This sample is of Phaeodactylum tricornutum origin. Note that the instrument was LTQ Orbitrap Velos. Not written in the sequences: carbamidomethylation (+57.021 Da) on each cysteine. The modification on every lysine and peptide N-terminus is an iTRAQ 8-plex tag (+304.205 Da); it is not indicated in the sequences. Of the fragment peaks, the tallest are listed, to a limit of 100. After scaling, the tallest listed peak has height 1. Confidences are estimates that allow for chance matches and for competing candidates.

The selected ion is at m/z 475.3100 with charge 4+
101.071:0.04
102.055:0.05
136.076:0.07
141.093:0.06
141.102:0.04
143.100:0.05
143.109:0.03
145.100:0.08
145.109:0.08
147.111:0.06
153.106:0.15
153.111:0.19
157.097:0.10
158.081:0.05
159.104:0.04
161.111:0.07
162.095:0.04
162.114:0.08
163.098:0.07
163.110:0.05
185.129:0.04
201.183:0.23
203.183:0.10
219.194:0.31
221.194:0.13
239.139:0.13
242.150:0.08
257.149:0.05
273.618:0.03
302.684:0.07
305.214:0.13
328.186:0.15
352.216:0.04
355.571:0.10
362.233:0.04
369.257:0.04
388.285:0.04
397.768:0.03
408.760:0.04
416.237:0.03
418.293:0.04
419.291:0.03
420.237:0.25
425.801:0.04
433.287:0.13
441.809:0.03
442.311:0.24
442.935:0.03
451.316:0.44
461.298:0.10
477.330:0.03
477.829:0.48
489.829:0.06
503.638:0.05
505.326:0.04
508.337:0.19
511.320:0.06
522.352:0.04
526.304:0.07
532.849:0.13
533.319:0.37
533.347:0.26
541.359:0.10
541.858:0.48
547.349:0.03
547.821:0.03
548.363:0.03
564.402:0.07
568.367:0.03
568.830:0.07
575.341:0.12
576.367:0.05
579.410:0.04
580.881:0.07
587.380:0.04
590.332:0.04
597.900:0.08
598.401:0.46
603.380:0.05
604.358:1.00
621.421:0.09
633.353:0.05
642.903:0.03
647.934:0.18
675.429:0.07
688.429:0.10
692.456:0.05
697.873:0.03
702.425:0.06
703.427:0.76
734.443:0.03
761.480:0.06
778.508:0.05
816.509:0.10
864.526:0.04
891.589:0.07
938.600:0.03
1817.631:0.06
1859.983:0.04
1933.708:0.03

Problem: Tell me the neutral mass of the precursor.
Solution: From (m/z − 1.00728) × 4 we get 1897.211 Da.

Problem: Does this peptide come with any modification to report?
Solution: None to report.

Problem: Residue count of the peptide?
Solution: Its length is 9 residues.

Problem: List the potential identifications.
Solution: DIAVIQAKK
Chance of being right: 99%
Competing matches: n/a

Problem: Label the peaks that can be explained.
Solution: 101.071 imm Q, 185.129 int IA, 242.150 int IQ, 305.214 tag ion, 420.237 b1, 442.311 y2^2, 451.316 y1, 477.829 y3^2, 505.326 a2, 533.319 b2, 533.347 y4-NH3^2, 541.858 y4^2, 576.367 a3, 598.401 y5^2, 604.358 b3, 647.934 y6^2, 675.429 a4, 703.427 b4, 816.509 b5

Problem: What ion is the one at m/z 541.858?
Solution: You are looking at y4^2 at m/z 541.858, which corresponds to the last 4 residues (QAKK), charge 2+.

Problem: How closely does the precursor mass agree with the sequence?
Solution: Calculated m/z 475.3105 implies an error of -1.0 ppm.

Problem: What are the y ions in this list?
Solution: y1, y2, y3, y4, y5 and y6.

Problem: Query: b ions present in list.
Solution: b1, b2, b3, b4 and b5.